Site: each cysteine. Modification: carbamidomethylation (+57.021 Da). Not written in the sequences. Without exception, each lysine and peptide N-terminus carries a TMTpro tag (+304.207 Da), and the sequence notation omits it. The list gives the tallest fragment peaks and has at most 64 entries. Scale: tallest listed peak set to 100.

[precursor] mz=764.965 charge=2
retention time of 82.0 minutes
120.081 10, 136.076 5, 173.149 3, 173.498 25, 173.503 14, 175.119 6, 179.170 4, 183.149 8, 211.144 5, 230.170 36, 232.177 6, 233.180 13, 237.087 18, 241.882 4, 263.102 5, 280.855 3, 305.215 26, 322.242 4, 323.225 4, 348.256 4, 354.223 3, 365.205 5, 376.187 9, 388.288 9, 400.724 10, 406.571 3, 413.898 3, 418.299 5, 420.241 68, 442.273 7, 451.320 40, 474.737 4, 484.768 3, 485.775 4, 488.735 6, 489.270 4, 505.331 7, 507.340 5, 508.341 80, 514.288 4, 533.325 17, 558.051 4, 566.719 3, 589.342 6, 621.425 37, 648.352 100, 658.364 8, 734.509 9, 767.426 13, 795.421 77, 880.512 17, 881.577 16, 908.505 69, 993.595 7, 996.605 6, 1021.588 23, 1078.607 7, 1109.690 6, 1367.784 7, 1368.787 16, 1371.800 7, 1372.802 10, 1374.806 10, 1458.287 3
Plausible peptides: {"DIDFLIGK": 0.99}
Chemical formula: C59[13C]14H119N11[15N]4O19; Species: Rattus norvegicus; Precursor neutral mass: 1527.915 Da; Order taken from the database: none
Identified fragments:
| m/z | ion |
|---|---|
| 120.081 | F immonium |
| 263.102 | internal DF |
| 305.215 | intact tag |
| 376.187 | internal IDF |
| 420.241 | b1 |
| 451.320 | y1 |
| 489.270 | internal IDFL |
| 505.331 | a2 |
| 508.341 | y2 |
| 533.325 | b2 |
| 621.425 | y3 |
| 648.352 | b3 |
| 734.509 | y4 |
| 767.426 | a4 |
| 795.421 | b4 |
| 880.512 | a5 |
| 881.577 | y5 |
| 908.505 | b5 |
| 993.595 | a6 |
| 996.605 | y6 |
| 1021.588 | b6 |
| 1078.607 | b7 |
| 1109.690 | y7 |

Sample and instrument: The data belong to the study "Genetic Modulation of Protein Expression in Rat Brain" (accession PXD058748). This one is from Rattus norvegicus. Recorded for this sample: material: whole brain. Protease used: trypsin. MS instrument: Orbitrap Fusion | fragmentation: HCD.